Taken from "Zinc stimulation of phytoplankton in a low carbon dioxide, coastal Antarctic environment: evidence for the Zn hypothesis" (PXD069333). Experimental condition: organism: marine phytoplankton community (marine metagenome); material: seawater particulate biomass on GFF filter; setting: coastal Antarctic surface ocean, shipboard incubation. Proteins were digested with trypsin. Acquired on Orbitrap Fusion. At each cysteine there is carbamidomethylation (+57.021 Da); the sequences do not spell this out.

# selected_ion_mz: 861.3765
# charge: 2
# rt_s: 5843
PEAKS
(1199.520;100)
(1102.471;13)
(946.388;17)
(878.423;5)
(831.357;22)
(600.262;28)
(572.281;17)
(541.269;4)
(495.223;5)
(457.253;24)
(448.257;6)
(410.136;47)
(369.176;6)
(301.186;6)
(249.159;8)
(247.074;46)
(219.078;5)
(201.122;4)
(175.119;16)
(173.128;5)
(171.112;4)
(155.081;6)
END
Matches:
  MDYIPGVDGSDDGQPR, 99%
Molecular formula: C71H108N20O28S
Error: +1.3 ppm
Intensity explained: 88%
Measured neutral mass: 1720.738 Da
Order taken from the database: M1-D2, G6-V7, G9-D11, G13-P15
Annotation:
- 1199.520: y12
- 410.136: b3
- 247.074: b2
- 600.262: y12++
- 457.253: y4
- 831.357: y8
- 946.388: y9
- 572.281: y5
- 175.119: y1
- 1102.471: y11
- 155.081: internal PG
- 369.176: internal PGVD
- 219.078: a2